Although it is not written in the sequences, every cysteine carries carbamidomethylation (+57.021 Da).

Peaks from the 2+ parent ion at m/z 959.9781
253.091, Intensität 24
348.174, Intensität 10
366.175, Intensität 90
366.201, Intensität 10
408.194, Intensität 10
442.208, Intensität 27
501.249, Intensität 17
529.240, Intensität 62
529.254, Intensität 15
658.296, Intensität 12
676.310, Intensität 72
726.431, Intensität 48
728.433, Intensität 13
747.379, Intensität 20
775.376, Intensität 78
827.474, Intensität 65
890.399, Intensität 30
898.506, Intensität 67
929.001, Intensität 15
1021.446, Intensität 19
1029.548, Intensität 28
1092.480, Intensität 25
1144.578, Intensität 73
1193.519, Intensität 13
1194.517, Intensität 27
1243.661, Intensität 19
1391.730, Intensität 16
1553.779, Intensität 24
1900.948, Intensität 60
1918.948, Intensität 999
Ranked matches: {"DHLYFVDMATPAQAALR": 0.99}
Mass error: +0.5 ppm
Explained intensity: 90%
Backbone bonds with an ion: 9 of 16
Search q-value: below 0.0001
Protein's organism: Flavobacterium johnsoniae
Precursor neutral mass: 1917.942 Da
Residues whose order the peaks leave open: D1-H2, P11-R17
Peak assignments: [(1918.95, "precursor"), (366.18, "b3"), (775.38, "b6"), (1144.58, "y11"), (676.31, "b5"), (898.51, "y9"), (827.47, "y8"), (529.24, "b4"), (726.43, "y7"), (890.40, "b7"), (1029.55, "y10"), (1092.48, "b9"), (1553.78, "y14"), (253.09, "b2"), (747.38, "a6"), (1021.45, "b8"), (1243.66, "y12"), (501.25, "a4"), (1193.52, "b10"), (658.30, "b5-H2O")]

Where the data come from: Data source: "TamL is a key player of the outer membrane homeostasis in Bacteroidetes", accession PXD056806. The sample was prepared from Flavobacterium johnsoniae. The proteins were cleaved with trypsin. Source instrument: timsTOF Pro.